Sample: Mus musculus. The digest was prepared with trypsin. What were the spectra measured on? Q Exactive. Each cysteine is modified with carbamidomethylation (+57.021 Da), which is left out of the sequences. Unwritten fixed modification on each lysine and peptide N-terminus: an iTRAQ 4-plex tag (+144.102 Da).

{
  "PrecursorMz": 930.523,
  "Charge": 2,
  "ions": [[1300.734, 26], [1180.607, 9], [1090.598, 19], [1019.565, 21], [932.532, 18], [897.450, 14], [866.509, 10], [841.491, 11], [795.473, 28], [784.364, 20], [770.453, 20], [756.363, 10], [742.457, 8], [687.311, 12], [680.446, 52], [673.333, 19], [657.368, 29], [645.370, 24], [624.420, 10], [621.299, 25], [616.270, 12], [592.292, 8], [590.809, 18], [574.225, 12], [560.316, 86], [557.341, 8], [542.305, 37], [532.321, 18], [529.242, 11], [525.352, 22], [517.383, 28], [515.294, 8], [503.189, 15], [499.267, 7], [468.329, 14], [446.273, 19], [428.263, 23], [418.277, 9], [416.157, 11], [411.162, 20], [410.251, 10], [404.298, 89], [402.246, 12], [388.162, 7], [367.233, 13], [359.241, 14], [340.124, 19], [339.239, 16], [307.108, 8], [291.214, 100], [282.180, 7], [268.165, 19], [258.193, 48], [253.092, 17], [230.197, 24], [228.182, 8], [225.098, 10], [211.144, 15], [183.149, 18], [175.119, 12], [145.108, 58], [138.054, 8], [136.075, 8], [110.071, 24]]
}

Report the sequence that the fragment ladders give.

At charge 2+, a precursor m/z of 930.523 gives a neutral mass of 1859.031 Da.

y ladder as read from the C-terminus, with water plus a proton (19.018) as the base:
y1 291.214: +272.196 = K(+144.10)
y2 404.298: +113.084 = L/I
y3 517.383: +113.085 = L/I
y4 680.446: +163.063 = Y
y5 795.473: +115.027 = D
y6 932.532: +137.059 = H
y7 1019.565: +87.033 = S
y8 1090.598: +71.033 = A
y10 1300.734: +210.136 = a gap that could be L/I + P
MH+ exceeds the last y ion by 559.30, corresponding to a gap, left open

b series, read from the N-terminus, beginning at a proton (1.007):
b1 258.193: +257.186 = L/I with the terminal +144.10
b2 359.241: +101.048 = T
b3 446.273: +87.032 = S
b4 560.316: +114.043 = N
b5 657.368: +97.052 = P
b6 770.453: +113.085 = L/I
b7 841.491: +71.038 = A
b ion 1180.607: +339.116 = a gap, left open

The peptide that matches is LTSNPLASHDYILK, with a calculated mass of 1859.040 Da. The masses do not tell L from I, so that choice is not read from the ladders.

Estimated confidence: 99%
Ions assigned: 110.071 = imm. H; 136.075 = imm. Y; 145.108 = cleaved tag; 183.149 = int PL-CO; 211.144 = int PL; 225.098 = int SH; 230.197 = a1; 253.092 = int HD; 258.193 = b1; 282.180 = int PLA; 291.214 = y1; 340.124 = int SHD; 359.241 = b2; 404.298 = y2; 411.162 = int ASHD; 416.157 = int HDY; 418.277 = a3; 428.263 = b3-H2O; 446.273 = b3; 503.189 = int SHDY; 517.383 = y3; 529.242 = int HDYI; 532.321 = a4; 542.305 = b4-H2O; 560.316 = b4; 590.809 = b10++; 621.299 = int PLASHD; 657.368 = b5; 680.446 = y4; 742.457 = a6; 770.453 = b6; 795.473 = y5; 841.491 = b7; 932.532 = y6; 1019.565 = y7; 1090.598 = y8; 1180.607 = b10; 1300.734 = y10